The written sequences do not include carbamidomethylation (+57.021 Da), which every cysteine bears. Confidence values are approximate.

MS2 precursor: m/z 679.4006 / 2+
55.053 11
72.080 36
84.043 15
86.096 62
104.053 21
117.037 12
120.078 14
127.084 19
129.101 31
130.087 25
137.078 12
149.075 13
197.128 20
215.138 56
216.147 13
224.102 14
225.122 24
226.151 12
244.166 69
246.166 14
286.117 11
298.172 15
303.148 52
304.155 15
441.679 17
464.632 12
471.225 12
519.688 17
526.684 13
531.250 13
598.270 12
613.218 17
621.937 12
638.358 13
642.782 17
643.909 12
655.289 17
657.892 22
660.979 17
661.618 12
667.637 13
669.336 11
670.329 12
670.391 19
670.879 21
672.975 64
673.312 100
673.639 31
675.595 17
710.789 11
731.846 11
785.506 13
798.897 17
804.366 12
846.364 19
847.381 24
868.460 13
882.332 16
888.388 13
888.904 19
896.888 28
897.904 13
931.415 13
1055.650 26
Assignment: no reliable match
Precursor neutral mass: 1356.787 Da

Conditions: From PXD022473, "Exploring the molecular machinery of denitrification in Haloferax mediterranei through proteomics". Sampled organism(s): Haloferax mediterranei ATCC 33500. The study characterises the membrane proteome of the haloarchaeon Haloferax mediterranei grown anaerobically with nitrate (denitrifying conditions). Membranes were solubilised with Triton X-100 into micelles, which were enriched for denitrification enzymes by two anion-exchange chromatography steps, and the crude extract and eluates were analysed by LC-MS/MS. Experimental condition: strain: R-4 (ATCC 33500); material: membrane fraction (detergent micelles); genotype: wild type; treatment: anaerobic with 50 mM nitrate (denitrifying); time: 6 days anaerobic incubation; medium: 20% salt water with 0.5% yeast extract; extract: Triton X-100 solubilised membrane proteins; method: reversed-phase peptide LC, positive ESI QTOF, Auto MS/MS. Protease used: trypsin. Fragmented using CID.